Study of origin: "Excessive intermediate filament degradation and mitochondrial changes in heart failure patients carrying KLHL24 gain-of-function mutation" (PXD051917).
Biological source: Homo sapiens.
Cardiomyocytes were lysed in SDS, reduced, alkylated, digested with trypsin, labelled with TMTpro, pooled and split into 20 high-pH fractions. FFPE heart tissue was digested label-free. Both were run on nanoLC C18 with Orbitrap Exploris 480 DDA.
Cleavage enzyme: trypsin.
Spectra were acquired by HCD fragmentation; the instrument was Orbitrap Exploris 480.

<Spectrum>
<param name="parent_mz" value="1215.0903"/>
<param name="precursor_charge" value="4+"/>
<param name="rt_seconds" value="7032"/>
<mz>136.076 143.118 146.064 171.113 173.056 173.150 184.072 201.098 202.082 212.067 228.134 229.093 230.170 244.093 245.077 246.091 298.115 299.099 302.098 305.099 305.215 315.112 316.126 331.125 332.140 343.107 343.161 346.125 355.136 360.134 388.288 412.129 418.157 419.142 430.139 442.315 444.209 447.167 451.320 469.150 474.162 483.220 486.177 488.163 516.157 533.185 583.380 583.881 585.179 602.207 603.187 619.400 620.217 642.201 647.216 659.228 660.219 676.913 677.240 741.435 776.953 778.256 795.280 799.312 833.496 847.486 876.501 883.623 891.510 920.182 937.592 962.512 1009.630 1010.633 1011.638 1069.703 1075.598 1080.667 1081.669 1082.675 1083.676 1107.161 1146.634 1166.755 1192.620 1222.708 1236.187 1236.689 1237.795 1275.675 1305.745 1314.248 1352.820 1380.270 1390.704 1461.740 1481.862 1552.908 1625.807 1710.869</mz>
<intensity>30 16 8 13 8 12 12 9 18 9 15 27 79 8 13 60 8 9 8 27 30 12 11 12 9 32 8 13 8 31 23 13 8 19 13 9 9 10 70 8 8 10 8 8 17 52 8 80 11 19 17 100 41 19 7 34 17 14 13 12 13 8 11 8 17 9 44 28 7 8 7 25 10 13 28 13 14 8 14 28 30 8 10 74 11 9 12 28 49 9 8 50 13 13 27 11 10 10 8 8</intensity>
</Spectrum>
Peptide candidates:
- [+42.0106]-MMNNSGYSDAGLGLGDETDEMPSTEK[+304.2071]DLAEDAPWK[+304.2071]K[+304.2071], 90%
Monoisotopic mass: 4856.3289 Da
Mass error: +0.7 ppm
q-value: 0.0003
Species: Homo sapiens
Observed mass: 4856.332 Da
Residues whose order the peaks leave open: M1-M2, Y7-E20, P22-E25, K26-D27
Interpreted peaks: 136.076 [imm. Y]; 143.118 [internal-GL-CO]; 146.064 [a_1]; 171.113 [internal-GL]; 173.056 [internal-GD]; 184.072 [internal-NS-H2O]; 201.098 [internal-NN-CO]; 202.082 [internal-NS]; 228.134 [internal-GLG]; 229.093 [internal-NN]; 244.093 [internal-DAG]; 245.077 [internal-DE]; 246.091 [internal-MN]; 298.115 [internal-NNS-H2O]; 302.098 [internal-GDE]; 305.099 [b_2]; 305.215 [cleaved tag]; 316.126 [internal-NNS]; 331.125 [internal-SDAG]; 343.161 [internal-GLGD]; 346.125 [internal-DET]; 360.134 [internal-MNN]; 419.142 [b_3]; 442.315 [y_2 2+]; 447.167 [internal-MNNS]; 451.320 [y_1]; 516.157 [b_4-NH3]; 533.185 [b_4]; 583.881 [y_4 2+]; 602.207 [b_5-H2O]; 603.187 [b_5-NH3]; 619.400 [y_5 2+]; 620.217 [b_5]; 659.228 [b_6-H2O]; 660.219 [b_6-NH3]; 676.913 [y_6 2+]; 677.240 [b_6]; 741.435 [y_7 2+]; 776.953 [y_8 2+]; 833.496 [y_9 2+]; 847.486 [internal-PSTEK[+304.2071]]; 876.501 [y_15 3+]; 883.623 [y_2]; 920.182 [y_16 3+]; 962.512 [internal-PSTEK[+304.2071]D]; 1069.703 [y_3]; 1107.161 [y_11 2+]; 1166.755 [y_4]; 1237.795 [y_5]; 1305.745 [y_15-NH3 2+]; 1314.248 [y_15 2+]; 1352.820 [y_6]; 1481.862 [y_7]; 1552.908 [y_8]